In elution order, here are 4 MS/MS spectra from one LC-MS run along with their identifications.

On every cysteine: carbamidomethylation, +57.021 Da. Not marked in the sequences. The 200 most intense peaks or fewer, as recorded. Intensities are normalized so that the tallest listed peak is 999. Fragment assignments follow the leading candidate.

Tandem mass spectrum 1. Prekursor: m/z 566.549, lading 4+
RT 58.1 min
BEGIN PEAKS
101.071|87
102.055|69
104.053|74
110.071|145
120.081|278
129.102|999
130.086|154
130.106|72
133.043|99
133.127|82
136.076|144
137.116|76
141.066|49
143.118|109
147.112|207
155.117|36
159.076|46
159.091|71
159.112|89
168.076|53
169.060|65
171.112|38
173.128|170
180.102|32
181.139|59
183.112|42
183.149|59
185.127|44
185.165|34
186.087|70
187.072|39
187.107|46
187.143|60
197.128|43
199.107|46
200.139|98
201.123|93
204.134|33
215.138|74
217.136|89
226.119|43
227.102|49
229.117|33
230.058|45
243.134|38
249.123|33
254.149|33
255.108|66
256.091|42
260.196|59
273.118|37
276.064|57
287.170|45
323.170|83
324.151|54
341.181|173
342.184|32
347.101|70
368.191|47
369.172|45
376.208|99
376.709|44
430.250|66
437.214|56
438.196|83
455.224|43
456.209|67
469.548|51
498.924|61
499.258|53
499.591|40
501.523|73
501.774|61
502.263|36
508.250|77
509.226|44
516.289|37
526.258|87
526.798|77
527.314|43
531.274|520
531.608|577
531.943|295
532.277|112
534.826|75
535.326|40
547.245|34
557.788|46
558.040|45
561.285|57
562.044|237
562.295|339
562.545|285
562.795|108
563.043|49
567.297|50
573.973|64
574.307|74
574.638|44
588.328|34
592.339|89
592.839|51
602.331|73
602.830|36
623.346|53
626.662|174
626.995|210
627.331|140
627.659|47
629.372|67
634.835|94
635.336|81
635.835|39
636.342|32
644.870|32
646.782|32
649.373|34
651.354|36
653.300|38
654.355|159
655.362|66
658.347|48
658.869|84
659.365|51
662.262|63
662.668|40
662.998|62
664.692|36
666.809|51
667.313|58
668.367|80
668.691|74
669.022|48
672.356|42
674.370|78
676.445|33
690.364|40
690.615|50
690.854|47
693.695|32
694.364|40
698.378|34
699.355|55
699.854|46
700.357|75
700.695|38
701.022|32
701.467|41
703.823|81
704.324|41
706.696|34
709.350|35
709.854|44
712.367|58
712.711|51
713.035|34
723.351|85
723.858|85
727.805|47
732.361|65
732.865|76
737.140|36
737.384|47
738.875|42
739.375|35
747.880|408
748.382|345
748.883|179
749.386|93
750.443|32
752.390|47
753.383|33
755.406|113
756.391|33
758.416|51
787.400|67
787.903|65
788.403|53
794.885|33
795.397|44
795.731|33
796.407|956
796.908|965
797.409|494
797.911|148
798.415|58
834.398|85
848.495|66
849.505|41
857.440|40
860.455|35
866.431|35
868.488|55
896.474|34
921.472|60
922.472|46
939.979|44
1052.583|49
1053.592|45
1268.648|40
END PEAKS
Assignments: 101.071: a1, 102.055: Imm-E, 120.081: Imm-F, 129.102: y1-18, 130.086: y1-17, 130.106: y1-18 isotope, 141.066: internal SA-18, 147.112: y1, 159.076: internal SA, 168.076: b2-18, 169.060: b2-17, 173.128: internal SL-28, 183.112: internal SL-18, 186.087: b2, 187.072: internal EG, 199.107: internal PE-28, 200.139: internal AK, 201.123: internal SL, 204.134: y3^2, 227.102: internal PE, 255.108: b3-18, 256.091: b3-17, 260.196: y2, 273.118: b3, 287.170: internal SAK, 368.191: b4-18, 369.172: b4-17, 376.208: b8-18^2, 376.709: b8-18^2 isotope, 455.224: b5-18, 456.209: b5-17, 498.924: y13^3, 499.258: y13^3 isotope, 499.591: y13^3 2nd isotope, 526.258: b6-18, 526.798: y9^2, 531.274: y14^3, 531.608: y14^3 isotope, 531.943: y14^3 2nd isotope, 532.277: y14^3 3rd isotope, 562.044: precursor-18^4, 562.295: precursor-17^4, 562.545: precursor-17^4 isotope, 562.795: precursor-17^4 2nd isotope, 563.043: precursor-17^4 3rd isotope, 573.973: y15^3, 574.307: y15^3 isotope, 574.638: y15^3 2nd isotope, 626.662: y17^3, 626.995: y17^3 isotope, 627.331: y17^3 2nd isotope, 634.835: y11^2, 635.336: y11^2 isotope, 635.835: y11^2 2nd isotope, 636.342: y11^2 3rd isotope, 654.355: b7-18, 655.362: b7-18 isotope, 676.445: y5, 699.355: y12^2, 699.854: y12^2 isotope, 700.357: y12^2 2nd isotope, 738.875: y13-18^2, 739.375: y13-18^2 isotope, 747.880: y13^2, 748.382: y13^2 isotope, 748.883: y13^2 2nd isotope, 749.386: y13^2 3rd isotope, 752.390: b8-17, 787.400: y14-18^2, 787.903: y14-18^2 isotope, 788.403: y14-18^2 2nd isotope, 796.407: y14^2, 796.908: y14^2 isotope, 797.409: y14^2 2nd isotope, 797.911: y14^2 3rd isotope, 848.495: y7, 849.505: y7 isotope, 860.455: y15^2, 1052.583: y9, 1053.592: y9 isotope
Top candidate: QGSLSAKPPESEGFGDRLFLK
Posterior probability: 0.99
Not ruled out: none close
Chemical formula: C101H159N27O32
Theoretical neutral mass: 2262.1644 Da
Explained intensity: 64%
From protein: Ankyrin repeat domain-containing protein 27 (ANKRD27, Q96NW4)
Residues: 364-384
Organism: Homo sapiens

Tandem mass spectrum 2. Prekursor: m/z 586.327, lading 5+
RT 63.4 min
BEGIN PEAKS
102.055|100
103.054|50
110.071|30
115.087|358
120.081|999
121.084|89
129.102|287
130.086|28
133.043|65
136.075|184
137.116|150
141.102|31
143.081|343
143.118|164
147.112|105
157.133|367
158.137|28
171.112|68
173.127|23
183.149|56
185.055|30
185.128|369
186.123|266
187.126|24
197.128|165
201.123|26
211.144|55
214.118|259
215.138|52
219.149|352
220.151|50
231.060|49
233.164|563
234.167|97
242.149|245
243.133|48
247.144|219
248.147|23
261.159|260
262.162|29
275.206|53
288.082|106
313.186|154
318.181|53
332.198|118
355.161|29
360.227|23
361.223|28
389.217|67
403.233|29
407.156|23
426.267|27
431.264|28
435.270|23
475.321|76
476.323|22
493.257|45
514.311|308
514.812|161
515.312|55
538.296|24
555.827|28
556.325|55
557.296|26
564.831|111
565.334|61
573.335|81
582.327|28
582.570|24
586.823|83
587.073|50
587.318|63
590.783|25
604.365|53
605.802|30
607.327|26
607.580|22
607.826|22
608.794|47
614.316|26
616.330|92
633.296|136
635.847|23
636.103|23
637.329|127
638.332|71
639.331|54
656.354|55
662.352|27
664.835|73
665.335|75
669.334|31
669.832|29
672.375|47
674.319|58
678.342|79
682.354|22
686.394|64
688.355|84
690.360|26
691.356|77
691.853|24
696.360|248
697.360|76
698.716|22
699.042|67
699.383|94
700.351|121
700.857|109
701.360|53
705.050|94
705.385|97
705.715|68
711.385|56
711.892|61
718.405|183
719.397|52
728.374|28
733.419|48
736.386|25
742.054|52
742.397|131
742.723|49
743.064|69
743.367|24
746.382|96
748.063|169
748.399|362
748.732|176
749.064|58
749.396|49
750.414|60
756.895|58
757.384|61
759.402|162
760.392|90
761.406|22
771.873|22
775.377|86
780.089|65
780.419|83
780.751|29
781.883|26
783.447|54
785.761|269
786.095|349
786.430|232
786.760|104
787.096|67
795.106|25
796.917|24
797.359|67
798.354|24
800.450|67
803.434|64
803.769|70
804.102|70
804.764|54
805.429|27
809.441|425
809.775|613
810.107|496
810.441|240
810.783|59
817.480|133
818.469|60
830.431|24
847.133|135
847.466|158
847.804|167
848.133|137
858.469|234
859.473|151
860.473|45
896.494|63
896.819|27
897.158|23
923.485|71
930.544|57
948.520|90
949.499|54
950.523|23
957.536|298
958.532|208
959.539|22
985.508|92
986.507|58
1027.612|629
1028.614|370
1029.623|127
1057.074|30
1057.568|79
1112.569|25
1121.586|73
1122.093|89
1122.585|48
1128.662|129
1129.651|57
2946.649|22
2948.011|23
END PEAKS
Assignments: 102.055: Imm-E, 115.087: a2, 120.081: Imm-F, 121.084: Imm-F isotope, 129.102: y1-18, 130.086: y1-17, 143.081: b2, 147.112: y1, 242.149: b3, 275.206: y2, 318.181: internal AVF, 332.198: internal FLA, 360.227: internal VFL, 361.223: a4, 389.217: b4, 431.264: internal AVFL, 475.321: y4, 476.323: y4 isotope, 514.311: y9^2, 514.812: y9^2 isotope, 515.312: y9^2 2nd isotope, 555.827: y10-18^2, 556.325: y10-17^2, 564.831: y10^2, 565.334: y10^2 isotope, 573.335: b6, 604.365: y5, 656.354: b12-18^2, 705.050: y18^3, 705.385: y18^3 isotope, 705.715: y18^3 2nd isotope, 718.405: y6, 748.063: y19^3, 748.399: y19^3 isotope, 748.732: y19^3 2nd isotope, 749.064: y19^3 3rd isotope, 750.414: y13^2, 785.761: y20^3, 786.095: y20^3 isotope, 786.430: y20^3 2nd isotope, 786.760: y20^3 3rd isotope, 800.450: y7-17, 809.441: y21^3, 809.775: y21^3 isotope, 810.107: y21^3 2nd isotope, 810.441: y21^3 3rd isotope, 817.480: y7, 847.133: y22^3, 847.466: y22^3 isotope, 847.804: y22^3 2nd isotope, 848.133: y22^3 3rd isotope, 1027.612: y9, 1028.614: y9 isotope, 1029.623: y9 2nd isotope, 1057.074: y18^2, 1121.586: y19^2, 1122.093: y19^2 isotope, 1122.585: y19^2 2nd isotope, 1128.662: y10
Top candidate: AAVFLALEEQEKVENKTPLVNESLKK
Posterior probability: 0.99
Not ruled out: none close
Chemical formula: C131H219N33O42
Theoretical neutral mass: 2926.6015 Da
Explained intensity: 48%
From protein: Centrosomal protein 43 (CEP43, O95684)
Residues: 39-64
Organism: Homo sapiens

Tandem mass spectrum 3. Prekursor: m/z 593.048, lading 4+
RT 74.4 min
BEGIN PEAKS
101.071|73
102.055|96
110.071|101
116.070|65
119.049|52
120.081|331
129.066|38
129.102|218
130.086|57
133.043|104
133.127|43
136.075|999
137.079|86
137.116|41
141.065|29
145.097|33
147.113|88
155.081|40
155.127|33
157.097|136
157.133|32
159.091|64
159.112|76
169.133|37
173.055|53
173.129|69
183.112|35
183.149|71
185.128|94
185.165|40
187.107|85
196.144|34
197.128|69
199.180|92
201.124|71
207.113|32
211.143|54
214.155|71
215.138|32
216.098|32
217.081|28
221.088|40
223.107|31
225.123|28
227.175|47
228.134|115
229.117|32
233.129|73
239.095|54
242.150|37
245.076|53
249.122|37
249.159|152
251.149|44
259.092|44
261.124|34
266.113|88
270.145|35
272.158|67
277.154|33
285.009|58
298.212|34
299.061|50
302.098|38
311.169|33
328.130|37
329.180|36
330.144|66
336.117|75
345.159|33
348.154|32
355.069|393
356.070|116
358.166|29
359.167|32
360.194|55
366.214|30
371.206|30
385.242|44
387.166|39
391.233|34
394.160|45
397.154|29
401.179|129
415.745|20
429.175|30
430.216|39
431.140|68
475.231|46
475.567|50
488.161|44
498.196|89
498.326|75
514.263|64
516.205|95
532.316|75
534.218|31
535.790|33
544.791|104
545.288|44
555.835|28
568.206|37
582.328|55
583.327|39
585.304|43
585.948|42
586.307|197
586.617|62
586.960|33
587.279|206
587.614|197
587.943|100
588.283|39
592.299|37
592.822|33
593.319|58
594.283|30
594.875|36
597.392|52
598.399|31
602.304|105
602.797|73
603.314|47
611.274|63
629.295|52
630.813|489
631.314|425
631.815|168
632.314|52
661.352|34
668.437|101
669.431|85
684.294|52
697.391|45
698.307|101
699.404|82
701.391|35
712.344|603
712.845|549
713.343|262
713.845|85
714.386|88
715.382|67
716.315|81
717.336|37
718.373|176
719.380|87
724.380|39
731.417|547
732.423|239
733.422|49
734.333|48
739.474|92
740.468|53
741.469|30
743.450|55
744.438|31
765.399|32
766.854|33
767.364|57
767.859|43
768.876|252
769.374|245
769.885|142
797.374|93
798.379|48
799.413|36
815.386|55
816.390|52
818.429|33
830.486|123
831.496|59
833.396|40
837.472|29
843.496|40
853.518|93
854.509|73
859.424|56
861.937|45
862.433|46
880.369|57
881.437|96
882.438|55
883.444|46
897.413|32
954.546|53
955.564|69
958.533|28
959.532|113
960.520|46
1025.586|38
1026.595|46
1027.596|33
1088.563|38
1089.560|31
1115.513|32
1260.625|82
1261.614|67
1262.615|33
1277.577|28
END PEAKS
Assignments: 102.055: a1, 120.081: Imm-F, 129.102: y1-18, 130.086: y1-17, 136.075: Imm-Y, 137.079: Imm-Y isotope, 147.113: y1, 155.081: internal GP, 159.112: internal SV-28, 169.133: internal VP-28, 173.055: internal GD, 173.129: internal SI-28, 183.112: internal SI-18, 187.107: internal SV, 197.128: internal VP, 201.124: internal SI, 217.081: internal DE-28, 229.117: internal EV, 233.129: internal PY-28, 245.076: internal DE, 259.092: internal EE, 261.124: internal PY, 266.113: b3-18, 277.154: y2-17, 302.098: internal GDE, 330.144: internal PYS-18, 336.117: internal YGD, 348.154: internal PYS, 366.214: y6^2, 391.233: y3, 415.745: y7^2, 429.175: b4-18, 431.140: internal GDEE, 475.231: y12^3, 475.567: y12^3 isotope, 516.205: b5-18, 534.218: b5, 544.791: y9^2, 545.288: y9^2 isotope, 602.304: y10^2, 629.295: b6-18, 630.813: y11^2, 631.314: y11^2 isotope, 631.815: y11^2 2nd isotope, 632.314: y11^2 3rd isotope, 712.344: y12^2, 712.845: y12^2 isotope, 713.343: y12^2 2nd isotope, 713.845: y12^2 3rd isotope, 714.386: y6-17, 731.417: y6, 732.423: y6 isotope, 733.422: y6 2nd isotope, 734.333: b7, 815.386: b8-18, 816.390: b8-18 isotope, 830.486: y7, 831.496: y7 isotope, 833.396: b8, 861.937: y15^2, 862.433: y15^2 isotope, 959.532: y8, 1088.563: y9, 1089.560: y9 isotope, 1260.625: y11
Top candidate: EGPYSISVLYGDEEVPRSPFK
Posterior probability: 0.99
Not ruled out: none close
Chemical formula: C108H161N25O35
Theoretical neutral mass: 2368.1587 Da
Explained intensity: 48%
From protein: Filamin-A (FLNA, P21333)
Residues: 1516-1536
Organism: Homo sapiens

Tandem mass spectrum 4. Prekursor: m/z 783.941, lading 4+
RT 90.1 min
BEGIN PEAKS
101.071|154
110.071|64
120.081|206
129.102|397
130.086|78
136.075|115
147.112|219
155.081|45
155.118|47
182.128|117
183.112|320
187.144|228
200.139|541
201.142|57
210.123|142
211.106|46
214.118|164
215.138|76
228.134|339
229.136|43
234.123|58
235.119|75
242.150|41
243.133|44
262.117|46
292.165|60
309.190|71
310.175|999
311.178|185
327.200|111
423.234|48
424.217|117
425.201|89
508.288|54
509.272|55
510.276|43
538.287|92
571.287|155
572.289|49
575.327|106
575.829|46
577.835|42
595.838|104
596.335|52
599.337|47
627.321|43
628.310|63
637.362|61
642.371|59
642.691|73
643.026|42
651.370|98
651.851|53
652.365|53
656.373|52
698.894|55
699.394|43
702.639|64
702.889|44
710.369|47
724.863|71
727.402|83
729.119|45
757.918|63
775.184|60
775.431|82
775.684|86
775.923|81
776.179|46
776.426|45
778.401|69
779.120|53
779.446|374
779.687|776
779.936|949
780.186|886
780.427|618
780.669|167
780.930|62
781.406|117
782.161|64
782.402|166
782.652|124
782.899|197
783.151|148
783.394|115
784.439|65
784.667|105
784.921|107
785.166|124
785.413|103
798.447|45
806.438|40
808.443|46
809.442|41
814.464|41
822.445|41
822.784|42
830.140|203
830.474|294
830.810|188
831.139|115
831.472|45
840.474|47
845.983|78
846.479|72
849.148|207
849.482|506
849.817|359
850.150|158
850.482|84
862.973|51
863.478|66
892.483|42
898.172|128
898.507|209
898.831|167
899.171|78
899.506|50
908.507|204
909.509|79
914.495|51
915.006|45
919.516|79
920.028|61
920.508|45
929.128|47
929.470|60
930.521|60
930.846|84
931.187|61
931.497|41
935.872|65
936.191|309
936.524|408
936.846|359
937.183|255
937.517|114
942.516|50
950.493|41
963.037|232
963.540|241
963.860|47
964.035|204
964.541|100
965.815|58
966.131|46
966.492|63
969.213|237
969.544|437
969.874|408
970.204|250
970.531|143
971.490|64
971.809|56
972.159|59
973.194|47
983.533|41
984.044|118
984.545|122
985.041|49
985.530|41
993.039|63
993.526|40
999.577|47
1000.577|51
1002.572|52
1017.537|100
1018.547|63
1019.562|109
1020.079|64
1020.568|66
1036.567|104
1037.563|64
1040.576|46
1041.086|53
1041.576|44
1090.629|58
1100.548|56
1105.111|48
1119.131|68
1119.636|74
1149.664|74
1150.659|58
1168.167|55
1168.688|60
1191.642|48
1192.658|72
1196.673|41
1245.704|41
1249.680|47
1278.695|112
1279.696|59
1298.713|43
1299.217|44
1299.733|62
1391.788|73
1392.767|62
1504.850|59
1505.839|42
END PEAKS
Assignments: 101.071: a1, 110.071: Imm-H, 120.081: Imm-F, 129.102: y1-18, 130.086: y1-17, 136.075: Imm-Y, 147.112: y1, 155.081: internal GP, 200.139: a2, 201.142: a2 isotope, 210.123: b2-18, 211.106: b2-17, 214.118: internal VN, 215.138: internal LE-28, 228.134: b2, 229.136: b2 isotope, 234.123: internal NF-28, 235.119: internal PH, 242.150: internal IQ, 243.133: internal LE, 262.117: internal NF, 292.165: y2-18, 309.190: b3-18, 310.175: y2, 311.178: y2 isotope, 327.200: b3, 423.234: b4-18, 424.217: b4-17, 425.201: y3, 538.287: y4, 571.287: b5-17, 572.289: b5-17 isotope, 575.327: y9^2, 575.829: y9^2 isotope, 595.838: b12-18^2, 596.335: b12-18^2 isotope, 627.321: b6-18, 628.310: b6-17, 642.371: y16^3, 651.370: y5, 779.446: precursor-18^4, 779.687: precursor-17^4, 779.936: precursor-17^4 isotope, 780.186: precursor-17^4 2nd isotope, 781.406: b8-18, 806.438: b16-17^2, 830.140: y22^3, 830.474: y22^3 isotope, 830.810: y22^3 2nd isotope, 831.139: y22^3 3rd isotope, 845.983: y14^2, 846.479: y14^2 isotope, 849.148: y23^3, 849.482: y23^3 isotope, 849.817: y23^3 2nd isotope, 850.150: y23^3 3rd isotope, 862.973: b17-17^2, 863.478: b17-17^2 isotope, 898.172: y24^3, 898.507: y24^3 isotope, 908.507: y7, 909.509: y7 isotope, 919.516: b18-17^2, 936.191: y25^3, 936.524: y25^3 isotope, 963.037: y16^2, 963.540: y16^2 isotope, 964.035: y16^2 2nd isotope, 964.541: y16^2 3rd isotope, 969.213: y26^3, 969.544: y26^3 isotope, 969.874: y26^3 2nd isotope, 970.204: y26^3 3rd isotope, 983.533: b19-18^2, 984.044: b19-17^2, 984.545: b19-17^2 isotope, 985.041: b19-17^2 2nd isotope, 1036.567: y8, 1037.563: y8 isotope, 1040.576: b20-17^2, 1041.086: b20-17^2 isotope, 1119.131: y19^2, 1119.636: y19^2 isotope, 1149.664: y9, 1150.659: y9 isotope, 1168.167: b22-18^2, 1191.642: b12-17, 1278.695: y10, 1279.696: y10 isotope, 1391.788: y11, 1504.850: y12
Top candidate: QVVNFGPGPAKLPHSVLLEIQKELLDYK
Posterior probability: 0.99
Not ruled out: none close
Chemical formula: C146H234N36O40
Theoretical neutral mass: 3131.7383 Da
Explained intensity: 64%
From protein: Phosphoserine aminotransferase (PSAT1, Q9Y617)
Residues: 6-33
Organism: Homo sapiens

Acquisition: Organism(s): Homo sapiens. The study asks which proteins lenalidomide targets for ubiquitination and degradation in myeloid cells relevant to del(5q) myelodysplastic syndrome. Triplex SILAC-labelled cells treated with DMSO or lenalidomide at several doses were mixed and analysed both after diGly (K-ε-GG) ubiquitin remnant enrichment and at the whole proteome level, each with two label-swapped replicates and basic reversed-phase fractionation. The sample: extract: whole proteome; method: triplex SILAC (light/medium/heavy), basic reversed-phase fractionation, Q Exactive; silac mix: light lenalidomide 1 uM, medium lenalidomide 10 uM, heavy DMSO; fraction: 09. Cleavage enzyme: trypsin. Dissociation method: HCD.